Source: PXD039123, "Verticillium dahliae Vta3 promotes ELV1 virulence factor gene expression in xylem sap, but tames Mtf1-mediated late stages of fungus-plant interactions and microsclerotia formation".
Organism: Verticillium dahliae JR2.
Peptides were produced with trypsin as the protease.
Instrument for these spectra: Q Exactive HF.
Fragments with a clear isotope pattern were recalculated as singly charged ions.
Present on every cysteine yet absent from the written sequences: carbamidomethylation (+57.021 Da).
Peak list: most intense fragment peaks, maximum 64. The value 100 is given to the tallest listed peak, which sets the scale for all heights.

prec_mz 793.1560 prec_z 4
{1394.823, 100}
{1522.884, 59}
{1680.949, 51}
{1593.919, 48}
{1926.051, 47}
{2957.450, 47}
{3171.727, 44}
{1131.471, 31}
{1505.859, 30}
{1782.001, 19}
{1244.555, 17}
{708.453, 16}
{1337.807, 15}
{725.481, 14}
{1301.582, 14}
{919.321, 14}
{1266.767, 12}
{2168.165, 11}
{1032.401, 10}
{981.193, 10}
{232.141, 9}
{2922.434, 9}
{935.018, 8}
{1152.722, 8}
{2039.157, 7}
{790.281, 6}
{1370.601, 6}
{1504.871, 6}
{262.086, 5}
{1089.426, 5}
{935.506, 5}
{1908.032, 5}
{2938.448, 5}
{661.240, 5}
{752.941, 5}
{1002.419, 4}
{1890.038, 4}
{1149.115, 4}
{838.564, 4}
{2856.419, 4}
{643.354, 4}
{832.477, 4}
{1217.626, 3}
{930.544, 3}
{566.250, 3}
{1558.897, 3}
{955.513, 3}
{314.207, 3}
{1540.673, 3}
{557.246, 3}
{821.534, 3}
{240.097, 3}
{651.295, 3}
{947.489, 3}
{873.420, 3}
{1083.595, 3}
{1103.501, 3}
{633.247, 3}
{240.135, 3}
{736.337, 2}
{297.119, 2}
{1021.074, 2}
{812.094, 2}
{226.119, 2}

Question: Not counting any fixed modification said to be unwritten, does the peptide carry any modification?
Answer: The answer is no.

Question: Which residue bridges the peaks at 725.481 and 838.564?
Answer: The step is 113.083; leucine or isoleucine (L/I) has residue mass 113.084 and matches it.

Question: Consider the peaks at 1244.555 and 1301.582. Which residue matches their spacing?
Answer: The separation is 57.027, consistent with glycine (G) at residue mass 57.021.

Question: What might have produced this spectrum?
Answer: {"LVTCFDHEEIGSTSAQGANSNLLPAILRR": 0.99}

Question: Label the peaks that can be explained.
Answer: int. TC 262.09; b_3 314.21; b_9-H2O++ 557.25; b_9++ 566.25; b_11++ 651.30; y_6-NH3 708.45; y_6 725.48; b_6 736.34; y_14-H2O++ 752.94; y_23+++ 812.09; y_7-NH3 821.53; y_16-NH3++ 832.48; y_7 838.56; y_18++ 935.02; b_9 1131.47; y_22++ 1149.12; y_10 1152.72; y_23++ 1217.63; b_10 1244.56; y_11 1266.77; b_11 1301.58; y_12 1337.81; b_12-H2O 1370.60; y_13 1394.82; y_14-H2O 1504.87; y_14-NH3 1505.86; y_14 1522.88; y_15 1593.92; y_16 1680.95; y_17 1782.00; y_19-H2O 1908.03; y_19 1926.05; y_20 2039.16; y_21 2168.17; y_26 2856.42; y_27 2957.45